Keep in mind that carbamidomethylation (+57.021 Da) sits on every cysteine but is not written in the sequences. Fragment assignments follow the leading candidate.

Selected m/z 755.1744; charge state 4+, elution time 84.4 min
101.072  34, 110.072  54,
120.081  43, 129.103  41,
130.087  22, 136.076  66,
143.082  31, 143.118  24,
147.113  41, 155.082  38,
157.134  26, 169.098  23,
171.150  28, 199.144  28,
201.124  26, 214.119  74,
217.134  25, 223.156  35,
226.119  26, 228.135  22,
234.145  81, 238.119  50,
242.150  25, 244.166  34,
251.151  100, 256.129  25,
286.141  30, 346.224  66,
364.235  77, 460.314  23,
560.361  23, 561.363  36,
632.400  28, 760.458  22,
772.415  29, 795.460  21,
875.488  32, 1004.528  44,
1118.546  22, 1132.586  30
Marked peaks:
* 147.11 = y1
* 234.15 = y2
* 460.31 = y4
* 561.36 = y5
* 632.40 = y6
* 760.46 = y7
* 875.49 = y8
* 1004.53 = y9
* 1132.59 = y10
* 251.15 = b2
* 364.24 = b3
* 560.36 = b5
* 129.10 = y1-H2O
* 130.09 = y1-NH3
* 346.22 = b3-H2O
* 223.16 = a2
* 155.08 = int(PG)
* 171.15 = int(VV-CO)
* 199.14 = int(VV)
* 201.12 = int(LS)
* 238.12 = int(PGT-H2O)
* 242.15 = int(LQ)
* 256.13 = int(PGT)
* 101.07 = immonium Q
* 110.07 = immonium H
Top hit: HLLPVM[+15.9949]AK[+114.0429]VVVLSPGTLQEDQATLLSK
Match confidence: 90%
Modified residues: oxidation on M6 and a diglycine remnant of ubiquitin on K8
Molecular formula: C134H229N35O41S
Calculated mass: 3016.6631 Da
Error: +1.8 ppm
Protein match: AP-5 complex subunit zeta-1 (AP5Z1, O43299)
Residues: 152-178
Residues the ladder does not order: H1-L2, P4-V5, M6-L17

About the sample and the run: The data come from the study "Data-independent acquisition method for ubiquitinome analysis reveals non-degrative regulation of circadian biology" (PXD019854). This one is from Homo sapiens. Experimental condition: strain: U2OS; material: cells; treatment: MG132 (proteasome inhibitor); dose: 10 µM; time: 4 h; medium: DMEM with 10% fetal bovine serum; extract: diGly (K-ε-GG) antibody enrichment; fraction: pool P1. The proteins had been digested by trypsin. Mass spectrometer: Q Exactive. Fragmentation method: HCD.